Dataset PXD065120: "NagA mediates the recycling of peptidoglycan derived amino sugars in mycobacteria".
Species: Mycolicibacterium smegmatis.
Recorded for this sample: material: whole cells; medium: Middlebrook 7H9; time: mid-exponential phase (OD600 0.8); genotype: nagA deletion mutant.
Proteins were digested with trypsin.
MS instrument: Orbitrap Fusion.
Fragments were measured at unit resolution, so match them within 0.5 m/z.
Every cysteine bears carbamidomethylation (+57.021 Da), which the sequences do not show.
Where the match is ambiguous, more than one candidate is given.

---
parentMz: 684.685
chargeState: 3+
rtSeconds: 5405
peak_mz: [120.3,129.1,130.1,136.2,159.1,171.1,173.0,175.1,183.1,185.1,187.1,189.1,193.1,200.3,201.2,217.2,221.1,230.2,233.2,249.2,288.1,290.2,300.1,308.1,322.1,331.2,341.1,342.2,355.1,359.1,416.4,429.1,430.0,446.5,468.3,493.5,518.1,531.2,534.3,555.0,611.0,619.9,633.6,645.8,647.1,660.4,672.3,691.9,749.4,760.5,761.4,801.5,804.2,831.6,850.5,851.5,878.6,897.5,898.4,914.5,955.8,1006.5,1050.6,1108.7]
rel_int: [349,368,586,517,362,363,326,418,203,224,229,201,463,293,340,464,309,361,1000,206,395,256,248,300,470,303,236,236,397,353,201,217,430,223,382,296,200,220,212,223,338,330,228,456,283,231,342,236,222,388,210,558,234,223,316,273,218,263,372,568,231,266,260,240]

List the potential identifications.
TDTQVTWLTQEAFDRLK
Estimated confidence: 99%

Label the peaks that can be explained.
416.4 -> y3, 531.2 -> y4, 749.4 -> y6, 878.6 -> y7, 1006.5 -> y8, 611.0 -> y10^2, 804.2 -> y13^2, 217.2 -> b2, 129.1 -> y1-H2O, 660.4 -> y5-H2O, 300.1 -> b3-H2O, 429.1 -> b4-NH3, 189.1 -> a2, 290.2 -> a3, 120.3 -> immonium F, 159.1 -> immonium W